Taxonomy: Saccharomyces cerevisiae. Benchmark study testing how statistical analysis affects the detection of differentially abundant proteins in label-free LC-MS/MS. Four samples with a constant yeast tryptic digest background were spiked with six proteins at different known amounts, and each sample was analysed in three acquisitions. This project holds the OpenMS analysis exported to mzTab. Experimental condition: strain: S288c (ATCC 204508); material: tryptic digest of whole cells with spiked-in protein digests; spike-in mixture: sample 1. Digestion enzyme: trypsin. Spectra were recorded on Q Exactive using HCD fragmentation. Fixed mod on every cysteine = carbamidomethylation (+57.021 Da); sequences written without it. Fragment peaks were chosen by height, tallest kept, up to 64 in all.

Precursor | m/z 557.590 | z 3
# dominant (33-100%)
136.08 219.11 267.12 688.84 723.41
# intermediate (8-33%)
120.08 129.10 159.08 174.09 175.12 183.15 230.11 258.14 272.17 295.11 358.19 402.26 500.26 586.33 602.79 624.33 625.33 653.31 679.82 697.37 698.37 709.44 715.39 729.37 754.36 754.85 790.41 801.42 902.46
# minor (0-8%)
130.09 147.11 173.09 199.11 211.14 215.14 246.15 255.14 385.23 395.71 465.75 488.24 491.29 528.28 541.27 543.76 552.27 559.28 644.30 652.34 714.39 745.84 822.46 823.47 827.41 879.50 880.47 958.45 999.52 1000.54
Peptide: YMATTQMEPTDARR
Match confidence: 99%
Modified residues: none
Monoisotopic mass: 1669.7552 Da
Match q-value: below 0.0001
From protein: Aminopeptidase 2, mitochondrial (APE2, P32454)
Location: 221-234
Protein's organism: Saccharomyces cerevisiae
Order not shown by the fragments: M7-E8, P9-D11, A12-R13
Fragment matches: 136.08 -> immonium Y; 173.09 -> internal AT; 175.12 -> y1+; 230.11 -> internal TQ; 267.12 -> a2+; 295.11 -> b2+; 358.19 -> y6++; 385.23 -> y3-NH3+; 402.26 -> y3+; 488.24 -> y8++; 500.26 -> y4-NH3+; 543.76 -> y9-NH3++; 552.27 -> y9++; 602.79 -> y10++; 644.30 -> y11-H2O++; 653.31 -> y11++; 679.82 -> y12-H2O++; 688.84 -> y12++; 697.37 -> y6-H2O+; 698.37 -> y6-NH3+; 715.39 -> y6+; 745.84 -> y13-NH3++; 754.36 -> y13++; 827.41 -> y7-NH3+; 958.45 -> y8-NH3+